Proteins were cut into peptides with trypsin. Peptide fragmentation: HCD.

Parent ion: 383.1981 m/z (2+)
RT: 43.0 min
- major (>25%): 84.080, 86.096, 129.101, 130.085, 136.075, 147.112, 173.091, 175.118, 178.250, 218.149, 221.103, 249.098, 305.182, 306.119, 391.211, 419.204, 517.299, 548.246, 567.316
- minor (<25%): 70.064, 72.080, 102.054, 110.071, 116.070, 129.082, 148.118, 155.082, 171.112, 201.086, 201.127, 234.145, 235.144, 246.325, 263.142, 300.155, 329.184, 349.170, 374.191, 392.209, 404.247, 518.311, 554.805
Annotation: 147.11 y1 +K | 218.15 y2 +A | 517.30 y5 +GLE | 249.10 b2 +[Gln->pyro-Glu]-QH | 306.12 b3 +G | 419.20 b4 +L | 548.25 b5 +E | 129.10 y1-H2O | 130.09 y1-NH3 | 329.18 y3-H2O | 221.10 a2 | 391.21 a4 | 374.19 precursor-H2O^2 | 171.11 int GL | 173.09 int EA-CO | 201.09 int EA | 300.16 int GLE | 84.08 immonium K-NH3 | 86.10 immonium L/I | 102.05 immonium E | 110.07 immonium H
Proposed sequence: [Gln->pyro-Glu]-QHGLEAK
Assignment confidence: firm, 98%
Elemental formula: C33H52N10O11
Theoretical neutral mass: 764.3817 Da
Intensity explained: 73%
Cleavages seen: 5 of 6
Neutral mass: 764.382 Da